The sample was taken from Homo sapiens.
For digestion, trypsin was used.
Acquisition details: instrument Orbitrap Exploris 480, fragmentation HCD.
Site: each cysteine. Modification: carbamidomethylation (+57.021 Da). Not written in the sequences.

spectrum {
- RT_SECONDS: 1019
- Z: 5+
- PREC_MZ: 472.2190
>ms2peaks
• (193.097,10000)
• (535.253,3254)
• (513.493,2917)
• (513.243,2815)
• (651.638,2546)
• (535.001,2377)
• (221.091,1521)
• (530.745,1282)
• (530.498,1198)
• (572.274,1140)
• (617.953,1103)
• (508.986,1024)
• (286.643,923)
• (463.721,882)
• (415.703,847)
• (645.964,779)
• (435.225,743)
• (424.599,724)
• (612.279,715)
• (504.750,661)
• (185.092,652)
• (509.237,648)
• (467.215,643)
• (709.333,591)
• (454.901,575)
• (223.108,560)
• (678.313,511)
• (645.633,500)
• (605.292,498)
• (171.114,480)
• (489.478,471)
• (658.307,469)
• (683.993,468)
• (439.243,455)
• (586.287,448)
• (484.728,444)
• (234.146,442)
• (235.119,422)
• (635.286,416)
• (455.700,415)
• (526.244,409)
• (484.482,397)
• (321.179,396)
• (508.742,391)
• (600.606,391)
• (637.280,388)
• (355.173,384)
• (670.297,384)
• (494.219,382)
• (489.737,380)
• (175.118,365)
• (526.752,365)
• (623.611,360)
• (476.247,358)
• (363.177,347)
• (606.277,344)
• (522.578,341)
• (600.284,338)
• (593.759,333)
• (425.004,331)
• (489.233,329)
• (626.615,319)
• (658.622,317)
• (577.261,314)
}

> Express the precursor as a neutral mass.
That works out to 2356.059 Da: (m/z − 1.00728) × 5.

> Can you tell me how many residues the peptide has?
Number of residues: 20.

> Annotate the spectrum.
234.146 → y(2) +SK
321.179 → y(3) +S
435.225 → y(4) +N
572.274 → y(5) +H
286.643 → y(5) 2+
709.333 → y(6) +H
355.173 → y(6) 2+
476.247 → y(8) 2+ +KN
504.750 → y(9) 2+ +G
586.287 → y(10) 2+ +Y
617.953 → y(15) 3+
651.638 → y(16) 3+ +T
683.993 → y(17) 3+ +P
221.091 → b(2) +GY
593.759 → b(10) 2+
193.097 → a(2)

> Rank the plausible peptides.
GYSPTHREEEYGKNHHNSSK (99%)